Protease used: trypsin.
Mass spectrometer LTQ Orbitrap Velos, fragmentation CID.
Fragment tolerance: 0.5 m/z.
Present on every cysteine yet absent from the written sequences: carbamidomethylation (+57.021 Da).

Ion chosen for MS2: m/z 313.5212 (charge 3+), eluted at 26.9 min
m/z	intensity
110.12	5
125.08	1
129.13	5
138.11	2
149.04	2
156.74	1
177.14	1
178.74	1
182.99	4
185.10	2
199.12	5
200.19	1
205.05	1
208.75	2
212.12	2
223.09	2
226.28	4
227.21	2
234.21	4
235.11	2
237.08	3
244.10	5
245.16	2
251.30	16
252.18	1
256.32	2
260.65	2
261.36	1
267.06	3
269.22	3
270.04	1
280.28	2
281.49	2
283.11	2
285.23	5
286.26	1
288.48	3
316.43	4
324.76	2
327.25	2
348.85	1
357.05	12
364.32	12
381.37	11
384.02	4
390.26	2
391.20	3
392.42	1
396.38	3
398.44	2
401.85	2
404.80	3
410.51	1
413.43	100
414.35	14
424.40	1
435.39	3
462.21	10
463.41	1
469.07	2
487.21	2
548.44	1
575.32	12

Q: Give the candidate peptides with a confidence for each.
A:
  LLHLAM(ox)PK, probability 0.99

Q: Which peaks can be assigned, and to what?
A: 110.12 = imm(H) | 129.13 = y(1)-H2O | 244.10 = y(2) | 357.05 = y(6)++ | 364.32 = b(3) | 391.20 = y(3) | 413.43 = y(7)++ | 462.21 = y(4) | 463.41 = y(4) iso1 | 575.32 = y(5)

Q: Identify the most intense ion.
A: The signal at m/z 413.43 corresponds to y(7)++, namely the last 7 residues (LHLAMPK), charge 2+.

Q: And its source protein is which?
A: Testicular haploid expressed gene protein (SPMAP2, A0A4X1VVR5), residues 298 to 305.

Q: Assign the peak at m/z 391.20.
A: Ion y(3) is the peak at m/z 391.20: the last 3 residues (MPK), charge 1+.

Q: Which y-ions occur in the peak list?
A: y2, y3, y4, y5, y6 and y7.